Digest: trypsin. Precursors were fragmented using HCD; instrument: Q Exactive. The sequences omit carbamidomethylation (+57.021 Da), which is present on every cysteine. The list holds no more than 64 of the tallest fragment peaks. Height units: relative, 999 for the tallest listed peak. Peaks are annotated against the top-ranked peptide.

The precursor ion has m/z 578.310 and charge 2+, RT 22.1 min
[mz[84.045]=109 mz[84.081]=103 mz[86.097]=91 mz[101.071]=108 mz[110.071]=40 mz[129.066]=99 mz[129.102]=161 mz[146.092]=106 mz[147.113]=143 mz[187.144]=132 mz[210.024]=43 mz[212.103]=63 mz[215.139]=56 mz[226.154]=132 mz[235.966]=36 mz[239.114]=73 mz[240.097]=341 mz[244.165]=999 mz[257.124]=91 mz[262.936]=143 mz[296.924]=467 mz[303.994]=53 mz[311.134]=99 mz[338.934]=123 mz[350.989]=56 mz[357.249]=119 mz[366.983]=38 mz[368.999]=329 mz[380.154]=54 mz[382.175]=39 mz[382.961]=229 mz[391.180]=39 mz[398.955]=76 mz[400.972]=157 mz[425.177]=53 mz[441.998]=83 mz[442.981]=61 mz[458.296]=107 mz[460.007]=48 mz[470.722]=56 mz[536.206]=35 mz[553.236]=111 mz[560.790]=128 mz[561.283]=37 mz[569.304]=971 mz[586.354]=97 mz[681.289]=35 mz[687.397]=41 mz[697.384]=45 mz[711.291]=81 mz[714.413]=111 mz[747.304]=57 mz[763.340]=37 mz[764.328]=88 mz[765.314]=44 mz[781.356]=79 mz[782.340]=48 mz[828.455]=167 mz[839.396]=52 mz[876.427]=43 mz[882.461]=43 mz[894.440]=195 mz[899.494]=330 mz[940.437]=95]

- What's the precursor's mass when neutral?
  With 1.00728 as the proton mass, (m/z − 1.00728) × 2 = 1154.605 Da.

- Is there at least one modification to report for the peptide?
  None.

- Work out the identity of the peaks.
  y1 147.113, y2 244.165, y3 357.249, y4 458.296, y5 586.354, y6 714.413, y7 828.455, y8 899.494, b2 257.124, y1-H2O 129.102, y2-H2O 226.154, y6-NH3 697.384, y8-NH3 882.461, b2-H2O 239.114, b2-NH3 240.097, b3-NH3 311.134, b4-NH3 425.177, b5-NH3 553.236, b6-NH3 681.289, b7-H2O 781.356, b7-NH3 782.340, b8-H2O 894.440, a1 101.071, precursor-H2O^2 569.304, int TL-CO 187.144, int TL 215.139, imm(Q-NH3) 84.045, imm(K-NH3) 84.081, imm(L/I) 86.097

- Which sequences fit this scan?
  QQANQQTLPK [secure, 99%]

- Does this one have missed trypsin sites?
  No.

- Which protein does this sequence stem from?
  Zinc finger protein 184 (ZNF184, Q99676), residues 153 to 162.